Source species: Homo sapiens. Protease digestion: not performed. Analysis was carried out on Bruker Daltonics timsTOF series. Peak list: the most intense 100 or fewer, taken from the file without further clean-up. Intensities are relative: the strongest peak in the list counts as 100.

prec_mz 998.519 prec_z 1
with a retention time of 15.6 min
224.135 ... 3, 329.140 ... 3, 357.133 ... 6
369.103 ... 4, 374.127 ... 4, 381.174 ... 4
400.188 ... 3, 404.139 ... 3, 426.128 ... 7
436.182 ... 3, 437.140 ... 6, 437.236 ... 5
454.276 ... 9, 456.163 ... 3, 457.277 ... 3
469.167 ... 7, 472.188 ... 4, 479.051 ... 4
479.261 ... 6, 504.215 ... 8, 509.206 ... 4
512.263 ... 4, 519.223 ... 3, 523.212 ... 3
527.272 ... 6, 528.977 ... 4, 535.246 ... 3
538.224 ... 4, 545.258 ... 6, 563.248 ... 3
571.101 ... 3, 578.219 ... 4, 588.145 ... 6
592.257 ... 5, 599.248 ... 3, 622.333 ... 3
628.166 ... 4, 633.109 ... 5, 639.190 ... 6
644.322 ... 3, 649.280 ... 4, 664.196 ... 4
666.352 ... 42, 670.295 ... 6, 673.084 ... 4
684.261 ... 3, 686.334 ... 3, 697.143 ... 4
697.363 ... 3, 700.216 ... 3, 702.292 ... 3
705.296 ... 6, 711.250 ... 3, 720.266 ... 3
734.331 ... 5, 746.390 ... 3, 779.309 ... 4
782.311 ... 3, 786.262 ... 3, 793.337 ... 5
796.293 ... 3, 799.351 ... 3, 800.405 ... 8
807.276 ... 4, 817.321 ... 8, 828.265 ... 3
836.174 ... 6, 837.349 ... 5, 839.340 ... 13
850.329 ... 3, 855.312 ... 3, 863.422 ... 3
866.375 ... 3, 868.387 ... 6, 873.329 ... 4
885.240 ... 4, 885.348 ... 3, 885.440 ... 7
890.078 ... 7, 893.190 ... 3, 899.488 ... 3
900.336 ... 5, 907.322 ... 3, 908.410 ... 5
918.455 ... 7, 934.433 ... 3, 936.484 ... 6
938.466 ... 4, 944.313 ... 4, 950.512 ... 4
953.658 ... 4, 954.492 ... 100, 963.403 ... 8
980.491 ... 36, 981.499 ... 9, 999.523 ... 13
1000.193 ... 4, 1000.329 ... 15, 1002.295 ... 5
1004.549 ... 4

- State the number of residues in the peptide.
  Residues: 9.

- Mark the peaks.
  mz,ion
545.258,y5
644.322,y6 +V
454.276,b4
666.352,b6 +PD

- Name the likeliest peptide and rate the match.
  TPRVPDNSL (fairly high)

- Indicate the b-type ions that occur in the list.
  b4 and b6.